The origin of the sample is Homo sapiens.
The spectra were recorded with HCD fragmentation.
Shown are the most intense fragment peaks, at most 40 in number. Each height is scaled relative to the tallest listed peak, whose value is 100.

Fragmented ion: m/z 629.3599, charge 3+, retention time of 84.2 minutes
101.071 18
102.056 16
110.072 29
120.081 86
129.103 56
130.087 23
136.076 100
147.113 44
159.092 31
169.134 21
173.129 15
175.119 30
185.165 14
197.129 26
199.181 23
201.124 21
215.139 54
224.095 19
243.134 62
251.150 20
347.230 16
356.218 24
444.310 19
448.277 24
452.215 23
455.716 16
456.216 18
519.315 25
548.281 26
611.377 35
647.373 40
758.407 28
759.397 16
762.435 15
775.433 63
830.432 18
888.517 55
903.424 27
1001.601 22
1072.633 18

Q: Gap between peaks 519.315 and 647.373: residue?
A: The gap amounts to 128.058; the matching residue is glutamine (Q) at residue mass 128.059.

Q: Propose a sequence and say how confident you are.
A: IELVSNSAALIQQATTVK
Est. probability: 99%
Not ruled out: -

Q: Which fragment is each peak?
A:
101.071 immonium Q
102.056 immonium E
129.103 y1-H2O
130.087 y1-NH3
147.113 y1
173.129 int TV-CO
201.124 int TV
215.139 a2
243.134 b2
347.230 y3
356.218 b3
448.277 y4
519.315 y5
647.373 y6
758.407 y7-NH3
775.433 y7
888.517 y8
1001.601 y9
1072.633 y10